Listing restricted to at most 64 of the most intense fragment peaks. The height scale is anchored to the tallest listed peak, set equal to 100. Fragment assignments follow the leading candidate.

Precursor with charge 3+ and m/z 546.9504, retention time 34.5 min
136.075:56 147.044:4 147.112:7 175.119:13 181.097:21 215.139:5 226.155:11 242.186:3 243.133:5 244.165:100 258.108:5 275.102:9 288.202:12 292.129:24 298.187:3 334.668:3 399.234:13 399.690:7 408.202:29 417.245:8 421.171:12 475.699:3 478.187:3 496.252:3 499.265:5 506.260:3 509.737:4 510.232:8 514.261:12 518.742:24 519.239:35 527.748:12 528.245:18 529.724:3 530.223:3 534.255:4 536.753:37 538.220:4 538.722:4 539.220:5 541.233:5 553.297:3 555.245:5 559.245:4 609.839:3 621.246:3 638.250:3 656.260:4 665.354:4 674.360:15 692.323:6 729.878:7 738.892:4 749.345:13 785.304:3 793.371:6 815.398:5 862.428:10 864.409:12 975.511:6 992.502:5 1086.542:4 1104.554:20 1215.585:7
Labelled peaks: 136.075 (immonium Y), 147.112 (y1), 226.155 (y2-H2O), 244.165 (y2), 275.102 (b2-NH3), 292.129 (b2), 421.171 (b3), 506.260 (y4), 534.255 (b4), 553.297 (y10²⁺), 609.839 (y11²⁺), 665.354 (y12-H2O²⁺), 674.360 (y12²⁺), 692.323 (y6), 729.878 (y13-NH3²⁺), 793.371 (y7), 864.409 (y8), 992.502 (y9)
Matches: {"YQEIIKATGEFDPK": "99%"}
Mods: none
Chemical formula: C75H115N17O24
Monoisotopic mass: 1637.8301 Da
Mass error: -0.4 ppm
Explained intensity: 41%
Bond coverage: 10 of 13
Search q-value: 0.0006
Precursor neutral mass: 1637.829 Da

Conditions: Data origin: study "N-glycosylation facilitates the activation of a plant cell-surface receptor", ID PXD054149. Sample organism: Arabidopsis thaliana. Digest: trypsin. Which instrument and fragmentation? Orbitrap Fusion Lumos and HCD.